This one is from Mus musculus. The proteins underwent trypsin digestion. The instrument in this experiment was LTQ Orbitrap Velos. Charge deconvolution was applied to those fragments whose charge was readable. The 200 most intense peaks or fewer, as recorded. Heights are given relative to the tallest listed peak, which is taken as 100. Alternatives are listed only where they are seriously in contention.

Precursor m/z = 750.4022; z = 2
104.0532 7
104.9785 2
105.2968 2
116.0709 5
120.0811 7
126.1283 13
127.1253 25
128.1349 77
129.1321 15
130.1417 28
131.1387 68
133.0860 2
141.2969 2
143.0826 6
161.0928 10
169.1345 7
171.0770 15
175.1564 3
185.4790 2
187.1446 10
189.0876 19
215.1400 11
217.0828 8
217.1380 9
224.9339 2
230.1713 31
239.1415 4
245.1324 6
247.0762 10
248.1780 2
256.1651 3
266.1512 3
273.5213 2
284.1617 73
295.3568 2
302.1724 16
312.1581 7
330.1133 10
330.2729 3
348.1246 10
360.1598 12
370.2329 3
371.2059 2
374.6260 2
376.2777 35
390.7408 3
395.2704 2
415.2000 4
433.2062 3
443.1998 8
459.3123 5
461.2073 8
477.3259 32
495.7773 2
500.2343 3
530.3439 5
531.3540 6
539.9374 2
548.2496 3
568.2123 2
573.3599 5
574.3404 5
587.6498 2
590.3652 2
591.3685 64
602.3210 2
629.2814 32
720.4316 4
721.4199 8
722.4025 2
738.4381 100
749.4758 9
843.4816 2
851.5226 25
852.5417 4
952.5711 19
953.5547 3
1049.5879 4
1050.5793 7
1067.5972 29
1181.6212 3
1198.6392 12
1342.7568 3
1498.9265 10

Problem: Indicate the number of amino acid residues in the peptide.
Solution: 11 residues.

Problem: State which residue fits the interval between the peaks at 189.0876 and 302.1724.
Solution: Spacing 113.0848 -> leucine or isoleucine (L/I), residue mass 113.0841.

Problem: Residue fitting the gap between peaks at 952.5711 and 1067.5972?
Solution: They sit 115.0261 apart, and that matches aspartate (D) (residue mass 115.0269).

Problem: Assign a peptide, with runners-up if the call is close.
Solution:
1) STLMDTLFNTK[TMT6plex] (near certain)

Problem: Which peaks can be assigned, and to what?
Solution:
376.2777	y1
477.3259	y2
591.3685	y3
738.4381	y4
851.5226	y5
952.5711	y6
1067.5972	y7
1198.6392	y8
189.0876	b2
302.1724	b3
459.3123	y2-H2O
573.3599	y3-H2O
574.3404	y3-NH3
720.4316	y4-H2O
1049.5879	y7-H2O
1050.5793	y7-NH3
1181.6212	y8-NH3
171.0770	b2-H2O
284.1617	b3-H2O
415.2000	b4-H2O
161.0928	a2
187.1446	int(TL-CO)
215.1400	int(TL)
217.0828	int(DT)
217.1380	int(LM-CO)
245.1324	int(LM)
247.0762	int(MD)
330.1133	int(MDT-H2O)
348.1246	int(MDT)
360.1598	int(LMD)
461.2073	int(TLMD)
104.0532	M immonium
120.0811	F immonium
230.1713	cleaved tag
126.1283	tag reporter
127.1253	tag reporter
128.1349	tag reporter
129.1321	tag reporter
130.1417	tag reporter
131.1387	tag reporter

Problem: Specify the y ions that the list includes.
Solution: y1, y2, y3, y4, y5, y6, y7 and y8.

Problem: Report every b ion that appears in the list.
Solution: b2 and b3.

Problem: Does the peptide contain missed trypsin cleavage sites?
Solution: No site was missed.